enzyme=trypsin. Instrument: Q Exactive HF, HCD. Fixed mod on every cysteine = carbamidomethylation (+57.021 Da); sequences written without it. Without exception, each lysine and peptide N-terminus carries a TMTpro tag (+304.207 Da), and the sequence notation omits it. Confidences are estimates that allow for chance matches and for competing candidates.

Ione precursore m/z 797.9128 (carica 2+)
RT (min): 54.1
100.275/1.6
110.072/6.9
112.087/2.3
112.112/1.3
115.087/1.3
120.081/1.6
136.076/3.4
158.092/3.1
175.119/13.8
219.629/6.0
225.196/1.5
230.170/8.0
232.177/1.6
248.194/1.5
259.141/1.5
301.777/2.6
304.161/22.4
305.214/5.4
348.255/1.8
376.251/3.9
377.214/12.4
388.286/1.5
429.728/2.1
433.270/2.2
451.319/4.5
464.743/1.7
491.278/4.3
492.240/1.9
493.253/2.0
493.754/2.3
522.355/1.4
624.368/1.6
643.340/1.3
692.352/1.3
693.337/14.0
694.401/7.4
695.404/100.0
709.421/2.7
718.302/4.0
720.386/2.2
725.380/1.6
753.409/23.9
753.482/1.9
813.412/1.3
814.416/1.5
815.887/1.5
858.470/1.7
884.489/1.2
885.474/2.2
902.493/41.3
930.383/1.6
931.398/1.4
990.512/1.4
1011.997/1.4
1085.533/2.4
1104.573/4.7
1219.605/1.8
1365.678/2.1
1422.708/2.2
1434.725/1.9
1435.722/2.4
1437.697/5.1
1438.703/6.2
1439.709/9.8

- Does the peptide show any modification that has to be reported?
  No.

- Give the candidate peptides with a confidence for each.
  ADSDPLSLDTTR, confident

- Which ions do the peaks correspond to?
  902.49 y8
693.34 b4
175.12 y1
377.21 y3
305.21 intact tag
491.28 b2
376.25 b1
158.09 y1-17
112.09 R-17 immonium
492.24 y4
348.26 a1
259.14 y2-17
990.51 b7
692.35 y6
884.49 y8-18

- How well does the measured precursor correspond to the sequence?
  Against the calculated m/z of 797.9158, the error is -3.8 ppm.

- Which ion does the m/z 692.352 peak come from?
  m/z 692.352 = y6; the last 6 residues (SLDTTR), charge 1+.

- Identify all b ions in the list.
  b1, b2, b4 and b7.